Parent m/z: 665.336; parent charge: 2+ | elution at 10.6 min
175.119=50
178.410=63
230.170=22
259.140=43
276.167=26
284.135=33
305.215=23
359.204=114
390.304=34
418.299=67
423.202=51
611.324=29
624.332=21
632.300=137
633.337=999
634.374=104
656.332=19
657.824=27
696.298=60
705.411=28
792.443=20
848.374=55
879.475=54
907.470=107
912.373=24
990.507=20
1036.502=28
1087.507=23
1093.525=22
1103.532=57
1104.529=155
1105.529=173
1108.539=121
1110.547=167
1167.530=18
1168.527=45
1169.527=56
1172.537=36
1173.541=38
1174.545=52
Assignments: y1 175.12, y2 276.17, y3 423.20, y6 696.30, y8 912.37, b1 418.30, b3 634.37, b4 705.41, b5 792.44, b6 907.47, y2-NH3 259.14, y3-CH4SO 359.20, y6-CH4SO 632.30, y8-CH4SO 848.37, b7-CH4SO 990.51, b7-H2O 1036.50, a1 390.30, a6 879.48, precursor-CH4SO++ 633.34, precursor-H2O++ 656.33, cleaved tag 305.22
Putative IDs:
1. (tmtpro)-ITDASDM(ox)TR: 99%
Mods: a TMTpro tag on the N-terminus and oxidation on M7
Formula: C47[13C]7H93N13[15N]2O21S
Monoisotopic mass: 1328.6567 Da
Cleavages seen: 7 of 8
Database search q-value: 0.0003
Source protein: Zinc finger protein ZPR1 (ZPR1, O75312)
Taxon: Homo sapiens
Observed mass: 1328.657 Da
Stretches of unproven order: T2-D3

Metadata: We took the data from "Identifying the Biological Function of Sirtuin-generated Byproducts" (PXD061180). The analysed material came from Homo sapiens. HCT116 NP-40 lysates treated 30 min with 1 mM metabolite or water, heated 48-58 °C, soluble fraction pooled, SP3 trypsin/LysC digestion, TMTpro labelling, basic RP fractionation (12 fractions), nanoLC-MS/MS on Orbitrap Fusion Lumos, HCD MS2. The sample: strain: HCT116; material: cell lysate; extract: soluble fraction after 48-58 °C heat gradient; multiplexed treatments: water control, O-acetyl-ADP-ribose, ADP-ribose, nicotinamide, NAD, AMP (1 mM each). Peptides were generated by digestion with trypsin. Precursors were fragmented using HCD; instrument: Orbitrap Fusion Lumos.